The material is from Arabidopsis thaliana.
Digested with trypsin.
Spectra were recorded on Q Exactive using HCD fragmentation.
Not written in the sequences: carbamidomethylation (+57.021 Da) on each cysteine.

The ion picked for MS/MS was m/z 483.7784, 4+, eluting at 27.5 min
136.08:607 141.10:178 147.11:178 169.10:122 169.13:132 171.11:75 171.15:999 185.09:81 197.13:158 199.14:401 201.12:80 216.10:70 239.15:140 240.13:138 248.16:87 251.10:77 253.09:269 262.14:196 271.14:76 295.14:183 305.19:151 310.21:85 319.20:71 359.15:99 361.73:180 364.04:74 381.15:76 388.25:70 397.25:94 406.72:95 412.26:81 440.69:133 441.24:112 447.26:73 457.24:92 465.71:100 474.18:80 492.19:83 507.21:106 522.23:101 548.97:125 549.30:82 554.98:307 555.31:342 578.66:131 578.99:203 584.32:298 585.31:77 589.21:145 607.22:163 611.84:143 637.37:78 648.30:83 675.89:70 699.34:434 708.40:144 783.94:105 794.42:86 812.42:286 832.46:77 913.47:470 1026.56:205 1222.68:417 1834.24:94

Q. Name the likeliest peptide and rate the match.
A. {"VVAPSQKPVITIDHQATK": "confident"}

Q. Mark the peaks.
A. AP-CO internal at 141.10, y1 at 147.11, AP internal at 169.10, PV-CO internal at 169.13, VA internal at 171.11, a2 at 171.15, PS internal at 185.09, PV internal at 197.13, b2 at 199.14, SQ internal at 216.10, y2 at 248.16, DH internal at 253.09, PVI internal at 310.21, y3 at 319.20, DHQ internal at 381.15, y7++ at 406.72, PSQK internal at 441.24, y4 at 447.26, y8++ at 457.24, y15+++ at 554.98, y15+++ isotope at 555.31, y16+++ at 578.66, y16+++ isotope at 578.99, y5 at 584.32, y11++ at 611.84, PSQKPV internal at 637.37, y12++ at 675.89, y6 at 699.34, y7-H2O at 794.42, y7 at 812.42, y8 at 913.47, y9 at 1026.56, y11 at 1222.68

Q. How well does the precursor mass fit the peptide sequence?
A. The calculated value is m/z 483.7783, and the resulting error is +0.2 ppm.

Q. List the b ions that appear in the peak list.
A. b2.